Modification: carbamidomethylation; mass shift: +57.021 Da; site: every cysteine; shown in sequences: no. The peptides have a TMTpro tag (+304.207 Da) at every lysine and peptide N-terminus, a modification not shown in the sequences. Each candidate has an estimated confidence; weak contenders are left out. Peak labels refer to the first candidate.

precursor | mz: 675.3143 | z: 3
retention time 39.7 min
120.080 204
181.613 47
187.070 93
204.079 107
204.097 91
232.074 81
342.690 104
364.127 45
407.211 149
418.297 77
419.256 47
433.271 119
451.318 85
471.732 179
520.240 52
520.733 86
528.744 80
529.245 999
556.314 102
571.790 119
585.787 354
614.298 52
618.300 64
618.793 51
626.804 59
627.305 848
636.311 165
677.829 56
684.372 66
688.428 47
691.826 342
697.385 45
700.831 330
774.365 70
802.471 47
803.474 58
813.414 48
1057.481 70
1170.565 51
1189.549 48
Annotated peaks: 204.097 y2, 364.127 y3, 419.256 b1, 556.314 b2, 684.372 b3, 342.690 b3++, 813.414 b4, 407.211 b4++, 471.732 b5++, 1057.481 b6, 529.245 b6++, 1170.565 b7, 585.787 b7++, 636.311 b8++, 700.831 b9++, 774.365 b10++, 187.070 y2-NH3, 520.240 b6-H2O++, 520.733 b6-NH3++, 627.305 b8-H2O++, 691.826 b9-H2O++, 204.079 CA-CO internal, 232.074 CA internal, 120.080 immonium F
Candidates, best first:
1. NHQEEDLTEFLCAN - very high, 99%
Modified residues: only the fixed ones; Formula: C79[13C]7H131N21[15N]2O31S; Monoisotopic mass: 2022.9278 Da; Matched intensity: 82%; Bonds covered: 12 of 13; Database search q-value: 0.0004; From protein: Protein canopy homolog 3 (CNPY3, Q9BT09); Protein positions: 183-196; Organism: Homo sapiens

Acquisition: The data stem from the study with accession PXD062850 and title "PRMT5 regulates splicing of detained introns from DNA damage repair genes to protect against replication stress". The sample analysed here came from Homo sapiens. The study asks why Merkel cell carcinoma cells are sensitive to PRMT5 inhibition. Cells were treated with a PRMT5 inhibitor for 4, 8 or 12 days and profiled by multiplexed TMT proteomics, alongside CRISPR screening and transcriptome analysis of detained intron splicing. Conditions of this sample: material: Merkel cell carcinoma cells. Protease: trypsin. Peptides were fragmented with HCD and the spectra were recorded on Orbitrap Eclipse.